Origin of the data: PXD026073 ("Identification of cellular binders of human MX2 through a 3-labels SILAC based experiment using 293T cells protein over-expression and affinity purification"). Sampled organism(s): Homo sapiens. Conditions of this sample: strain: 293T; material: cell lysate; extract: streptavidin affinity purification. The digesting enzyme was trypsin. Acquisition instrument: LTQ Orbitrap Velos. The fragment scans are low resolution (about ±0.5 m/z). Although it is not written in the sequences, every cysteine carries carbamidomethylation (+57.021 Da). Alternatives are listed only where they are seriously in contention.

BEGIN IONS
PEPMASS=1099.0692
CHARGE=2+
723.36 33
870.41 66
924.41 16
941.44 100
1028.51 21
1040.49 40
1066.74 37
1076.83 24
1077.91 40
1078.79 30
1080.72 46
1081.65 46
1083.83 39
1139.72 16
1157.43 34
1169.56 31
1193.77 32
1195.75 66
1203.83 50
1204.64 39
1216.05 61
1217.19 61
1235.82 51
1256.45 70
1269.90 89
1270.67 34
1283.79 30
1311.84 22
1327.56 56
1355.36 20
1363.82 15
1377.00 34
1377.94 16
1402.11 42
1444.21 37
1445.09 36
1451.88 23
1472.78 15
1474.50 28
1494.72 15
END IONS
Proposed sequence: LLLEAMDELEVAFNNTNVR[+6.0201] - 0.90
Precursor error: +2.1 ppm; Matched intensity: 30%; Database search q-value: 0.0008; Source protein: Acetyl-CoA carboxylase 1 (ACACA, Q13085); Residues: 1449-1467; Organism: Homo sapiens; Residues whose order the peaks leave open: L1-L9, N14-R19
Fragment ions:
723.36	y6
870.41	y7
924.41	y8-NH3
941.44	y8
1028.51	b9
1040.49	y9
1157.43	b10
1169.56	y10
1256.45	b11
1327.56	b12